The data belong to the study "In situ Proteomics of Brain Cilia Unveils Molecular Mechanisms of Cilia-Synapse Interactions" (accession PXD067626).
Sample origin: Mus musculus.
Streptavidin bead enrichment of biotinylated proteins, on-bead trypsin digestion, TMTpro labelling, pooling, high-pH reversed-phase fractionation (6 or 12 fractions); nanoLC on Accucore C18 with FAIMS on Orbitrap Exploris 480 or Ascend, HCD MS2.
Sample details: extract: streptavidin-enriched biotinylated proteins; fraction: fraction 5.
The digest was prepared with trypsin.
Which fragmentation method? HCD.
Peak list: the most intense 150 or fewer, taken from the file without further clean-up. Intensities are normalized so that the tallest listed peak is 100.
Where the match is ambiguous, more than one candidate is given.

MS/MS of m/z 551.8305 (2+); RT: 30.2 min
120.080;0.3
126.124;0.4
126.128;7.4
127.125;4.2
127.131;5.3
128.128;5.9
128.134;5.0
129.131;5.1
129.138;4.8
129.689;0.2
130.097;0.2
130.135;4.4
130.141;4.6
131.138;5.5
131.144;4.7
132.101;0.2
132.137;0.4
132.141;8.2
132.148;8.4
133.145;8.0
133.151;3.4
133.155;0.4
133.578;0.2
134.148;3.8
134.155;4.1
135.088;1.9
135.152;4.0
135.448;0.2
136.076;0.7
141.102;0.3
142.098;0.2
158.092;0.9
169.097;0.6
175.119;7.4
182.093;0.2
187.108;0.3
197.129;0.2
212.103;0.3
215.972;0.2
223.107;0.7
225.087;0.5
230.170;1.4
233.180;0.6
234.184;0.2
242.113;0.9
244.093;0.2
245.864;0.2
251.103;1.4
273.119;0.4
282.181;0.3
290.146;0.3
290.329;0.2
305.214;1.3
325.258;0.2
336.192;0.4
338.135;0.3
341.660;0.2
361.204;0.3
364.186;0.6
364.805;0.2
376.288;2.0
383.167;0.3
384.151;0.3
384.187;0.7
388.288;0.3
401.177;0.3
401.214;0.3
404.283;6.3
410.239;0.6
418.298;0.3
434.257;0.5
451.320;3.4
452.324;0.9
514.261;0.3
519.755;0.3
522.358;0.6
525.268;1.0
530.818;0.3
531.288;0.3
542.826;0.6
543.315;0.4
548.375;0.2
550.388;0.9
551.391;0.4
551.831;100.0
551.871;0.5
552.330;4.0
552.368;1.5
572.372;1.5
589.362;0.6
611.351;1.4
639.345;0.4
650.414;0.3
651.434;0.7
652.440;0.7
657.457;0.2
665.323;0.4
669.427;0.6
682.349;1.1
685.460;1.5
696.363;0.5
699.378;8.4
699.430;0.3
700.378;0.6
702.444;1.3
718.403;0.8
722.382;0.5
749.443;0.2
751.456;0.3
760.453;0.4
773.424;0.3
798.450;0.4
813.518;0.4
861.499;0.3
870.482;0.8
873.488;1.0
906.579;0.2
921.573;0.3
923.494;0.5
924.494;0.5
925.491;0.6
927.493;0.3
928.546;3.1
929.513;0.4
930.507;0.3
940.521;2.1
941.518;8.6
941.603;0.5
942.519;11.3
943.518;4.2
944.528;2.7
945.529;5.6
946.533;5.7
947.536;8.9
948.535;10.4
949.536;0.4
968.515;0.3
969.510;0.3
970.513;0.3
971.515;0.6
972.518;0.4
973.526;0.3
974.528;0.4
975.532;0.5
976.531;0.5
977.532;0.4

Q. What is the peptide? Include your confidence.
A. {"(tmtpro)-VPALQDR": "good"}

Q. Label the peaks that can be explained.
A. 126.124 (reporter ion) | 126.128 (reporter ion) | 127.125 (reporter ion) | 127.131 (reporter ion) | 128.128 (reporter ion) | 128.134 (reporter ion) | 129.131 (reporter ion) | 129.138 (reporter ion) | 130.135 (reporter ion) | 130.141 (reporter ion) | 131.138 (reporter ion) | 131.144 (reporter ion) | 132.137 (reporter ion) | 132.141 (reporter ion) | 132.148 (reporter ion) | 133.145 (reporter ion) | 133.151 (reporter ion) | 133.155 (reporter ion) | 134.148 (reporter ion) | 134.155 (reporter ion) | 135.152 (reporter ion) | 158.092 (y1-NH3) | 175.119 (y1) | 273.119 (y2-NH3) | 282.181 (internal-PAL) | 290.146 (y2) | 305.214 (intact tag) | 376.288 (a1) | 401.177 (y3-NH3) | 404.283 (b1) | 410.239 (internal-PALQ) | 514.261 (y4-NH3) | 525.268 (internal-PALQD) | 531.288 (y4) | 542.826 (prec-H2O++) | 543.315 (prec-NH3++) | 551.831 (prec++) | 552.330 (prec++ iso1) | 572.372 (b3) | 657.457 (a4) | 682.349 (y6-NH3) | 685.460 (b4) | 699.378 (y6) | 700.378 (y6 iso1) | 813.518 (b5) | 928.546 (b6)

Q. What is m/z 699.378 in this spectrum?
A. The peak at m/z 699.378 is y6: the last 6 residues (PALQDR), charge 1+.

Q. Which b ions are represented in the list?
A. b1, b3, b4, b5 and b6.

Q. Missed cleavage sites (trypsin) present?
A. No site was missed.